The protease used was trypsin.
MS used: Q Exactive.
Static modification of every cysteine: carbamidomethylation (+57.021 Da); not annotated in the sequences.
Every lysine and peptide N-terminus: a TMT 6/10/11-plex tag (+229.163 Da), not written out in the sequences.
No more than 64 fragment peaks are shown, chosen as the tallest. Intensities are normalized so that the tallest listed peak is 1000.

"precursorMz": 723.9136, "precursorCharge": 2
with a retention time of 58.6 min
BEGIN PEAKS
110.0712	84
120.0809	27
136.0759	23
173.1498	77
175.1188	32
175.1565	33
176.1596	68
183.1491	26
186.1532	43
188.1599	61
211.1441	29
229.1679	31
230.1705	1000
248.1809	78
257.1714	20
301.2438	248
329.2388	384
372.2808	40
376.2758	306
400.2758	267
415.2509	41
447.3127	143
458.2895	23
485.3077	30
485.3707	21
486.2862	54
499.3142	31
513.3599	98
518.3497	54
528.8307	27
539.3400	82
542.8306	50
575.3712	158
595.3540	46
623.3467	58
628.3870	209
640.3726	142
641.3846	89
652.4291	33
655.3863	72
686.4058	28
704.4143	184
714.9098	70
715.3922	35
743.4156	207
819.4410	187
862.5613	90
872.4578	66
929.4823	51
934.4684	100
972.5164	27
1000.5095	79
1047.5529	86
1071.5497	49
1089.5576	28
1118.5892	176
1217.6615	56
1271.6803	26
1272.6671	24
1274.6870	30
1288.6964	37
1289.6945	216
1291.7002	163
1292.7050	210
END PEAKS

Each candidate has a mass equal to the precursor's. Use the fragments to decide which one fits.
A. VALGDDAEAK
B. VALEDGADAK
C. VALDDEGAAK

Best fit: C
b and y ions matched to peaks: 10 for A, 10 for B and 18 for C.

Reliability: near certain, 99%
What each peak is: whole tag = 230.1705; a1 = 301.2438; b1 = 329.2388; a2 = 372.2808; y1 = 376.2758; b2 = 400.2758; y2 = 447.3127; b3 = 513.3599; y3 = 518.3497; y4 = 575.3712; b4 = 628.3870; y5-18 = 686.4058; y5 = 704.4143; prec-18^2 = 714.9098; b5 = 743.4156; y6 = 819.4410; b6 = 872.4578; b7 = 929.4823; y7 = 934.4684; a8 = 972.5164; b8 = 1000.5095; y8 = 1047.5529; b9 = 1071.5497; y9 = 1118.5892